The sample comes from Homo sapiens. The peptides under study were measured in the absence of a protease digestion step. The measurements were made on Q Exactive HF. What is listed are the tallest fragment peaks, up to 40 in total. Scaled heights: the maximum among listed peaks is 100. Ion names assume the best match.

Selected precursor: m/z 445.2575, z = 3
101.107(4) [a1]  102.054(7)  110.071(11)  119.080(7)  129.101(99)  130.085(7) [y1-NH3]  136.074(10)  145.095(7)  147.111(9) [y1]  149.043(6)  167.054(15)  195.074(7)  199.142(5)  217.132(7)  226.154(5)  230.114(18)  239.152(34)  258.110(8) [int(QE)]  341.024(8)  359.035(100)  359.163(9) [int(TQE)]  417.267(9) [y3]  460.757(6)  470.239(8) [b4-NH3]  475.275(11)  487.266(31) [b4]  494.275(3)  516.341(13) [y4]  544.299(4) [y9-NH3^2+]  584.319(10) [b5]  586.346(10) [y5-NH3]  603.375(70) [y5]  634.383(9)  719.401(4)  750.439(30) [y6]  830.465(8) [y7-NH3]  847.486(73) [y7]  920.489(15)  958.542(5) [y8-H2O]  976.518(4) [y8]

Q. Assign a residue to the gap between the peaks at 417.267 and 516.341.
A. The two peaks differ by 99.074; this matches valine (V), residue mass 99.068.

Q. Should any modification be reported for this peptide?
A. No reportable modification.

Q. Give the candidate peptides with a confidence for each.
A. KTQEPFSVRNK [99%]

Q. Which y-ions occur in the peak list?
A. y1, y3, y4, y5, y6, y7 and y8.

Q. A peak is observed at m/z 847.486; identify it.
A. At m/z 847.486 the ion is y7, which denotes the last 7 residues (PFSVRNK), charge 1+.